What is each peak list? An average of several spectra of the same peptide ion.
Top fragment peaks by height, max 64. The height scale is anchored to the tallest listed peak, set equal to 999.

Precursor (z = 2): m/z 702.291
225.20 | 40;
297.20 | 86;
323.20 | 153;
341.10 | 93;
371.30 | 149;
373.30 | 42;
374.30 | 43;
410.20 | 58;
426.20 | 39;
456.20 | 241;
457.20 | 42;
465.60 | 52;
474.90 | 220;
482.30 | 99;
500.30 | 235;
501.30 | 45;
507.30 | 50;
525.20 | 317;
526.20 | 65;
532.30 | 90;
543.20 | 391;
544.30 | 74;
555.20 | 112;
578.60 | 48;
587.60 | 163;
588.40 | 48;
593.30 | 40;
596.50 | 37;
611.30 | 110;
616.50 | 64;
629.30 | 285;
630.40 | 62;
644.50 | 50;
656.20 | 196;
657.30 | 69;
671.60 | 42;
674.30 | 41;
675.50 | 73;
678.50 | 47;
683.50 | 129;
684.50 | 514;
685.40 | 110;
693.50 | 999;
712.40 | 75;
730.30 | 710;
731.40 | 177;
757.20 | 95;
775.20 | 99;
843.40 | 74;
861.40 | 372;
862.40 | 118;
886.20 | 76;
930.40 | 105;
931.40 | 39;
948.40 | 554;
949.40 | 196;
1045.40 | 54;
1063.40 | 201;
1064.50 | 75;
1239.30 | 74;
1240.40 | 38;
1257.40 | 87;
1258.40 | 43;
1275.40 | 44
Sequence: Q[Gln->pyro-Glu]TQDSMTEESHK
Conf.: 99%
Formula: C55H86N16O25S; Explained intensity: 75%; Bond coverage: 9 of 11; From protein: SPARC-like protein 1 (Sparcl1, P24054); Residues: 169-180; Protein's organism: Rattus norvegicus; Residues whose order the peaks leave open: Q1-T2, S10-H11
Peaks accounted for:
323.20: b3-H2O
341.10: b3
371.30: y3
456.20: b4
457.20: b4 iso1
474.90: y8²⁺
482.30: y4-H2O
500.30: y4
501.30: y4 iso1
525.20: b5-H2O
532.30: y9²⁺
543.20: b5
544.30: b5 iso1
596.50: y10²⁺
611.30: y5-H2O
629.30: y5
630.40: y5 iso1
656.20: b6-H2O
674.30: b6
693.50: prec-H2O²⁺
712.40: y6-H2O
730.30: y6
731.40: y6 iso1
757.20: b7-H2O
775.20: b7
843.40: y7-H2O
861.40: y7
862.40: y7 iso1
930.40: y8-H2O
948.40: y8
949.40: y8 iso1
1045.40: y9-H2O
1063.40: y9
1064.50: y9 iso1
1257.40: b11
1258.40: b11 iso1

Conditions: Sample organism: Rattus norvegicus. The experiment used CID for fragmentation. Fragment m/z values are accurate only to about 0.5.